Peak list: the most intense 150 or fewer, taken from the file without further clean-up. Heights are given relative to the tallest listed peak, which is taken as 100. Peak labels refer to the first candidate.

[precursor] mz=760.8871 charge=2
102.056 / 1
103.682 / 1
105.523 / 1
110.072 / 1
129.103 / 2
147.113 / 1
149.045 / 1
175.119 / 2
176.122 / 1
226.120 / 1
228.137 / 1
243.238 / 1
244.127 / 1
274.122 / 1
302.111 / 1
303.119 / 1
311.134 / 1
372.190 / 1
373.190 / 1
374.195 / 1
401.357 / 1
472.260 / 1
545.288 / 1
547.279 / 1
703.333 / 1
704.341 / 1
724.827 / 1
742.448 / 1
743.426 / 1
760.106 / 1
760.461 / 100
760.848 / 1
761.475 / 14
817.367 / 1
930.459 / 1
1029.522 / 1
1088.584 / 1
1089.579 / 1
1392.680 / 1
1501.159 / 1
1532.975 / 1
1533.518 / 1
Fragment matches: 147.113 y1, 703.333 y6, 817.367 y7, 930.459 y8, 1029.522 y9, 1392.680 y12, 129.103 y1-H2O, 102.056 immonium E, 704.341 y6+i
Suggested sequence: KTFDVINPSNEEK
ID confidence: confident, 99%
Modified residues: none
Matched intensity: 5%
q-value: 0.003
From protein: Aldehyde dehydrogenase 5, mitochondrial (ALD5, P40047)
Location: 59-71
Species: Saccharomyces cerevisiae
Observed mass: 1519.760 Da
Order not shown by the fragments: T2-D4, P8-E12

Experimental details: The biological material was derived from Saccharomyces cerevisiae. Sample details: material: mitochondria; genotype: wild type; method: Orbitrap Exploris 480, DDA positive mode. Protein digestion was performed with trypsin. Fragmentation method: HCD.